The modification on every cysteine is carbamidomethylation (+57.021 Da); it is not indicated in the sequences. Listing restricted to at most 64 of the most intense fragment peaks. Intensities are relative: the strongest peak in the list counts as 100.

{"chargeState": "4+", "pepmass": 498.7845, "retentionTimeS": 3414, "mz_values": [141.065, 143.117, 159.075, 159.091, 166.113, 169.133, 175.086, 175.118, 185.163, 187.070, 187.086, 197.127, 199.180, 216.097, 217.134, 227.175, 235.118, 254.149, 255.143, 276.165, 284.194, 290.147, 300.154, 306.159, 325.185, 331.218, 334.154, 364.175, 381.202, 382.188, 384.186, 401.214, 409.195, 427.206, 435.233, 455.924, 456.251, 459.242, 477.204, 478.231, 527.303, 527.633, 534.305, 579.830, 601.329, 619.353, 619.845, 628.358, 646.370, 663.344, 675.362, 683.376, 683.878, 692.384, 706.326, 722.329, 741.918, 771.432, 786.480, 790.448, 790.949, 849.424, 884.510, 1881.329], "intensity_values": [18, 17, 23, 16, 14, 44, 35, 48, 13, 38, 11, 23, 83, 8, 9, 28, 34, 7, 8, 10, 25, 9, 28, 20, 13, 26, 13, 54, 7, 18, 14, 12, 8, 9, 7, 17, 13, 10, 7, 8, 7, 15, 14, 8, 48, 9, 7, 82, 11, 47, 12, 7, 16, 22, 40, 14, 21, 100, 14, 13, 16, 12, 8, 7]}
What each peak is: y1 +R 175.118, y2 +R 331.218, y2²⁺ 166.113, y8²⁺ 459.242, y10²⁺ +LK 579.830, y11²⁺ +P 628.358, y12²⁺ +Q 692.384, y13²⁺ +V 741.918, y14²⁺ +P 790.448, y14³⁺ 527.303, b2 +GE 187.070, b3 +L 300.154, y11-H2O²⁺ 619.353, y11-NH3²⁺ 619.845, y12-H2O²⁺ 683.376, y12-NH3²⁺ 683.878, a2 159.075, int(PVQ) 325.185, int(ALDR) 456.251, y14²⁺ 13C 790.949
Peptide call: GELLPVQPLKAESALDRR - confident
Precursor error: -3.7 ppm; Bond coverage: 10 of 17; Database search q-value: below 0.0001; Protein: Small ribosomal subunit protein uS3 (rpsC, A0A0K2G9M2); Precursor neutral mass: 1991.109 Da; Order taken from the database: G1-E2, L9-K10, A11-D16
Probable second peptide in the scan: LLGITVPER (2+), giving b2 227.175, b3 284.194, y3 401.214, y5 601.329, y7 771.432, y8 884.510

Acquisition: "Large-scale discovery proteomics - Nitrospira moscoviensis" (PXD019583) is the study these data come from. The sample was sourced from Nitrospira moscoviensis. Recorded for this sample: run type: fraction series; strain: M-1; genome: NZ_CP011801.1; material: cells; medium: NOB mineral salts medium with nitrite; setting: membrane bioreactor, steady state; extract: soluble protein fraction, high pH reversed-phase fractionated; fraction: high pH fraction 8. Peptides were produced with trypsin as the protease. MS instrument: Q Exactive.